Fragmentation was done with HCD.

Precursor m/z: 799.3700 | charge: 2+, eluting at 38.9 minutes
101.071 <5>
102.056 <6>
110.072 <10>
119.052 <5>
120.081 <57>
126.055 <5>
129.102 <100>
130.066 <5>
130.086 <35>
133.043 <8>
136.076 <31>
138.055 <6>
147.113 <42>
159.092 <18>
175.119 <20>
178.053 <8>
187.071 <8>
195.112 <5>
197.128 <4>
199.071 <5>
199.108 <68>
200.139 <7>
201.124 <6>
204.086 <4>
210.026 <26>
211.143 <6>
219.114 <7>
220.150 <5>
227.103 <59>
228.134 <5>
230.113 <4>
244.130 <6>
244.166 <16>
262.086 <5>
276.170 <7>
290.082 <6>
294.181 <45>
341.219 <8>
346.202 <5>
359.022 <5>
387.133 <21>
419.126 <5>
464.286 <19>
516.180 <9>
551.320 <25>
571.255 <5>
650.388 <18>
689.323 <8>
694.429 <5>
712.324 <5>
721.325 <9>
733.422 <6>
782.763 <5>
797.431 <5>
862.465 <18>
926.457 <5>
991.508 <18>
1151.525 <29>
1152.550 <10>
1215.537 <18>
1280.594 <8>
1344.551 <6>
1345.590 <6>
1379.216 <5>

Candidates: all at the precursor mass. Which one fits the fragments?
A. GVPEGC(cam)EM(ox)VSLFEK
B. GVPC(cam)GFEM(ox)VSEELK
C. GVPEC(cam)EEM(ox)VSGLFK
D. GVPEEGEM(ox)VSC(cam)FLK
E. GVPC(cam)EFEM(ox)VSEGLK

Selected: C, GVPEC(cam)EEM(ox)VSGLFK. Matches (b and y ions) = 3 for A, 2 for B, 9 for C, 3 for D and 2 for E.

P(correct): 0.90
Marked peaks: 102.056 immonium E; 120.081 immonium F; 129.102 a2; 130.086 y1-NH3; 133.043 immonium C(cam); 147.113 y1; 197.128 internal-VP; 199.108 internal-PE-CO; 227.103 internal-PE; 244.130 internal-VSG; 262.086 internal-EC(cam)-CO; 276.170 y2-H2O; 290.082 internal-EC(cam); 294.181 y2; 387.133 internal-PEC(cam); 419.126 internal-EC(cam)E; 464.286 y4; 551.320 y5; 650.388 y6; 689.323 y12-CH4SO 2+; 712.324 y12-H2O 2+; 721.325 y12 2+; 733.422 y7-CH4SO; 797.431 y7; 862.465 y8-CH4SO; 926.457 y8; 991.508 y9-CH4SO; 1215.537 y10